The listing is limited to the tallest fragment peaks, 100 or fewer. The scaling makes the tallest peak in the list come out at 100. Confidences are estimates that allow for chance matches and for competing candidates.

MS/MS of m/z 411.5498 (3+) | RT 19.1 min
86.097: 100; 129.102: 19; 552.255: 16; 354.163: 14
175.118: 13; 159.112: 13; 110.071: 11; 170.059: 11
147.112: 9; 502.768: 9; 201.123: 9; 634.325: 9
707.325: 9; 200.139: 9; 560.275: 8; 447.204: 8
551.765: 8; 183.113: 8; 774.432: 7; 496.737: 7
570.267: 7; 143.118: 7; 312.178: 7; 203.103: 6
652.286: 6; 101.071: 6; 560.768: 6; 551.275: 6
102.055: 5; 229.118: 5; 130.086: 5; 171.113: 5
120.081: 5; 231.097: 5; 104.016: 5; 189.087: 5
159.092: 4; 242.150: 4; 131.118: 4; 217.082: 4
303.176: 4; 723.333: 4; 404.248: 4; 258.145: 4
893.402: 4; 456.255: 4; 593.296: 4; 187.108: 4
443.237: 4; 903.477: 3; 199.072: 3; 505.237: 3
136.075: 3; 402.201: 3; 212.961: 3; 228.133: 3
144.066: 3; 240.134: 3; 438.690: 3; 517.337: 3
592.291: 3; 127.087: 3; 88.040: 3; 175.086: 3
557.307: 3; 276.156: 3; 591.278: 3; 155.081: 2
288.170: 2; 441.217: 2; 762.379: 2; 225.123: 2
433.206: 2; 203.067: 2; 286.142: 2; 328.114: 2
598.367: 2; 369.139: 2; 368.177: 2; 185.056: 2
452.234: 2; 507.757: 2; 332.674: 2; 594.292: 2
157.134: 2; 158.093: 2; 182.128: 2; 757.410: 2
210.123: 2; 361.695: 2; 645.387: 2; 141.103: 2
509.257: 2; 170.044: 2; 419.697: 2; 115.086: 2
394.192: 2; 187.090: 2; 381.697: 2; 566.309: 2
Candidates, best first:
* LDTEEQLKEK - confident, 99%
Modified residues: none
Monoisotopic mass: 1231.6296 Da
Mass error: -1.6 ppm
Explained intensity: 41%
Cleavages seen: 9 of 9
Protein match: Polyribonucleotide nucleotidyltransferase 1, mitochondrial (PNPT1, A0AAA9T7E7)
Protein's organism: Bos taurus
Identified fragments: 147.112 = y1, 276.156 = y2, 404.248 = y3, 517.337 = y4, 645.387 = y5, 774.432 = y6, 903.477 = y7, 452.234 = y7^2, 502.768 = y8^2, 560.275 = y9^2, 229.118 = b2, 129.102 = y1-H2O, 130.086 = y1-NH3, 258.145 = y2-H2O, 757.410 = y6-NH3, 443.237 = y7-H2O^2, 551.275 = y9-H2O^2, 551.765 = y9-NH3^2, 201.123 = a2, 86.097 = L/I immonium, 88.040 = D immonium, 101.071 = Q immonium, 102.055 = E immonium

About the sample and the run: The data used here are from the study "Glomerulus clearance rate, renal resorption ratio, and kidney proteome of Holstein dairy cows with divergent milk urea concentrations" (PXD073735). The sample was taken from Bos taurus. Sample details: strain: German Holstein; material: kidney cortex and medulla; medium: total mixed ration, 15% crude protein. The protease used was trypsin. Recorded on Q Exactive HF.